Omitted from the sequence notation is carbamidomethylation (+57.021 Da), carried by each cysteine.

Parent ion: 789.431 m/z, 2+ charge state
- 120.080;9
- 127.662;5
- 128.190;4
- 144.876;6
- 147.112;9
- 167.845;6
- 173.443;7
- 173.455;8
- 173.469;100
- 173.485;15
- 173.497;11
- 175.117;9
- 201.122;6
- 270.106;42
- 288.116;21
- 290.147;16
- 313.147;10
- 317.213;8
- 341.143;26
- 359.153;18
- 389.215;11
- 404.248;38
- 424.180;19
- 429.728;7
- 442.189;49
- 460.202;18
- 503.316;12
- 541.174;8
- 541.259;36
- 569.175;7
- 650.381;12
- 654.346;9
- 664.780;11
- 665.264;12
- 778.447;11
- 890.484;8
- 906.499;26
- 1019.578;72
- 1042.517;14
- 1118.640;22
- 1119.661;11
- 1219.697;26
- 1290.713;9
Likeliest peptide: [Acetyl]-SGTATVLQQFVSGLK
How sure: 99%
Chemical formula: C70H116N18O23; Explained intensity: 61%; Neutral mass: 1576.847 Da; Residues the ladder does not order: S1-T3, G13-L14
Fragment ions: 147.112 y1 | 317.213 y3 | 404.248 y4 | 503.316 y5 | 650.381 y6 | 778.447 y7 | 906.499 y8 | 1019.578 y9 | 1118.640 y10 | 1219.697 y11 | 1290.713 y12 | 288.116 b3 | 359.153 b4 | 460.202 b5 | 270.106 b3-H2O | 341.143 b4-H2O | 442.189 b5-H2O | 541.259 b6-H2O | 654.346 b7-H2O | 201.122 internal TV | 120.080 imm(F)

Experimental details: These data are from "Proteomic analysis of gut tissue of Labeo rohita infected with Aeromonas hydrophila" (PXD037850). The biological material was derived from Labeo rohita. Sample conditions: material: intestine tissue; treatment: vehicle (PBS injection); time: 48 hours post infection. The proteins were cleaved with trypsin. The spectra come from Orbitrap Fusion, and fragmentation was by HCD.